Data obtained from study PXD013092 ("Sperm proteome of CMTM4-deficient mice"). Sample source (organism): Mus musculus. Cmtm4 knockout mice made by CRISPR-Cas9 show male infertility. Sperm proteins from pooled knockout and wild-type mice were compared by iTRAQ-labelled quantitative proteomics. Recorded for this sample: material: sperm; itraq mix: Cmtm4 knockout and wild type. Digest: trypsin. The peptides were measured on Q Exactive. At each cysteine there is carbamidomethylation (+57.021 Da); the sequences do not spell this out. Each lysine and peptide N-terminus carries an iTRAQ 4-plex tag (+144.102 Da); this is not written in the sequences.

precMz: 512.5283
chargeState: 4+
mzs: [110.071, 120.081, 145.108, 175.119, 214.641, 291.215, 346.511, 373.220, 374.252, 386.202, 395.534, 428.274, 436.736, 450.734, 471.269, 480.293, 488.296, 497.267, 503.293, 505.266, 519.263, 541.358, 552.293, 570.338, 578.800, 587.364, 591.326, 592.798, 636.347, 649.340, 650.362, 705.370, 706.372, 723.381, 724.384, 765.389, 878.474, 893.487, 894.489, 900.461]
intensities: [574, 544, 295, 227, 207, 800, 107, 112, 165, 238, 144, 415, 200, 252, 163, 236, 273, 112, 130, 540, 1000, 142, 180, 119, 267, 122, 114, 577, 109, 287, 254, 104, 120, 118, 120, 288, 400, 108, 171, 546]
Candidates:
1) FREWHHFLVVNM[+15.9949]K	0.99
Formula: C91[13C]6H143N25[15N]2O20S
Theoretical neutral mass: 2046.0865 Da
Share of listed intensity explained: 58%
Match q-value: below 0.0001
Protein: Phosphatidylethanolamine-binding protein 1 (Pebp1, P70296)
Organism: Mus musculus
Precursor neutral mass: 2046.084 Da
Order not fixed by the main ion series: R2-H5, N11-M12
Annotation:
110.071: Imm-H
120.081: Imm-F
145.108: tag ion
291.215: y1
346.511: b6³⁺
374.252: y2-CH4SO
395.534: b7³⁺
450.734: b5²⁺
488.296: y3-CH4SO
519.263: b6²⁺
552.293: y3
587.364: y4-CH4SO
592.798: b7²⁺
649.340: b8²⁺
878.474: y12²⁺
900.461: b5